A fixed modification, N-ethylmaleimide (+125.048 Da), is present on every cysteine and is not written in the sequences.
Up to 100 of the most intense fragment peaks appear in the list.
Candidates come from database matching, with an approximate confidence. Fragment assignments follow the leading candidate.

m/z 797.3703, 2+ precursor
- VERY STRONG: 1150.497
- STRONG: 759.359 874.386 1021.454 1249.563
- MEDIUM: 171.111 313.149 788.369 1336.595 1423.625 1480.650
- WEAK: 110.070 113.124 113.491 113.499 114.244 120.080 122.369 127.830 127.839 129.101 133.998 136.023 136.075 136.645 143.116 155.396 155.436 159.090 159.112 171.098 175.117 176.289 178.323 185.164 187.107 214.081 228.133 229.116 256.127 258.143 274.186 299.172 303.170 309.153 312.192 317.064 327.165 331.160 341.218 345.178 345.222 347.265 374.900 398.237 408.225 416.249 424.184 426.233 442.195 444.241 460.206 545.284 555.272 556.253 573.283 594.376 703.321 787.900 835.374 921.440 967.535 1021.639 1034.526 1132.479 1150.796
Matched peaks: imm F at 120.08, a2 at 143.12, imm W at 159.09, SV-28 internal at 159.11, b2 at 171.11, y1 at 175.12, SV internal at 187.11, VE internal at 229.12, b3 at 258.14, y2 at 274.19, b4-18 at 327.17, GSSV internal at 331.16, b4 at 345.18, y3 at 345.22, a5 at 416.25, b5-18 at 426.23, b5 at 444.24, b6-18 at 555.27, y4-17 at 556.25, b6 at 573.28, y11-18^2 at 703.32, y5 at 759.36, precursor-18^2 at 788.37, b8 at 835.37, y6 at 874.39, b9 at 1021.45, y8-18 at 1132.48, y8 at 1150.50, y9 at 1249.56, y10 at 1336.60, y11 at 1423.63, y12 at 1480.65
Candidates:
- IGSSVEFDWCAVR [confident]
Modifications: only the fixed ones
Elemental formula: C71H104N18O22S
Explained intensity: 77%
Bond coverage: 12 of 12
Precursor neutral mass: 1592.726 Da
Order not fixed by the main ion series: none

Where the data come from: The study's record names Yarrowia lipolytica and Rhodotorula toruloides. Sample conditions: strain: IFO0880; material: cells; method: label-free data-dependent acquisition, Orbitrap Fusion Lumos. Proteins were digested with trypsin. The data were collected using HCD fragmentation.